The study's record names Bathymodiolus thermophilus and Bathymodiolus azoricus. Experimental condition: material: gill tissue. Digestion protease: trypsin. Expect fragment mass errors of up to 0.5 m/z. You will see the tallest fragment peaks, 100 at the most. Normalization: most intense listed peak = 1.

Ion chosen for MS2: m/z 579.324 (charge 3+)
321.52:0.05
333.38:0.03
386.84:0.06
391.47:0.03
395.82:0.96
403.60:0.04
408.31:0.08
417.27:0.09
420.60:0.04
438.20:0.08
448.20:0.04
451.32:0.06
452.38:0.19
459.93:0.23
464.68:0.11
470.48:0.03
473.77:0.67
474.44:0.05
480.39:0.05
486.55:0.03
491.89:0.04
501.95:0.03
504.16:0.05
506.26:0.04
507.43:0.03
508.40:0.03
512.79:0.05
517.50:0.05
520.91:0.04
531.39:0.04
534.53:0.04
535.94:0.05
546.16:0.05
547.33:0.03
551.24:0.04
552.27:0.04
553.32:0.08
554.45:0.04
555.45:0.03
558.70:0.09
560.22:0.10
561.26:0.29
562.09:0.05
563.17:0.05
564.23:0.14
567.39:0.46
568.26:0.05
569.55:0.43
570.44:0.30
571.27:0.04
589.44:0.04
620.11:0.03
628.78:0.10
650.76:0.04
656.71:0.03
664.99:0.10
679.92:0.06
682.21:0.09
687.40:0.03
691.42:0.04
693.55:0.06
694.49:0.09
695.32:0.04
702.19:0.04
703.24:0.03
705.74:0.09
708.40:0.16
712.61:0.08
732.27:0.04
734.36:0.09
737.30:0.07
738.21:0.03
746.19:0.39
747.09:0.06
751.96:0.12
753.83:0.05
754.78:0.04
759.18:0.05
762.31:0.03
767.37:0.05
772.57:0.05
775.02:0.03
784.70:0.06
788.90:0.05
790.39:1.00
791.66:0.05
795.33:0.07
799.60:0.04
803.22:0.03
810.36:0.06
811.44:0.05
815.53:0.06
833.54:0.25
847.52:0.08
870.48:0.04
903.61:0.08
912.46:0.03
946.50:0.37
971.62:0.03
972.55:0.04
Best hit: APHITTIVLPEGVSSSK (firm)
Modified residues: none | Molecular formula: C77H130N20O25 | Backbone bonds with an ion: 8 of 16 | Neutral mass: 1734.950 Da | Order taken from the database: A1-T6, P10-E11, G12-V13, S16-K17
Labelled peaks: 564.23: y6, 790.39: y8, 395.82: y8²⁺, 452.38: y9²⁺, 558.70: y11²⁺, 734.36: b7, 417.27: b8²⁺, 946.50: b9, 473.77: b9²⁺, 664.99: b13²⁺, 708.40: b14²⁺, 751.96: b15²⁺, 464.68: b9-H2O²⁺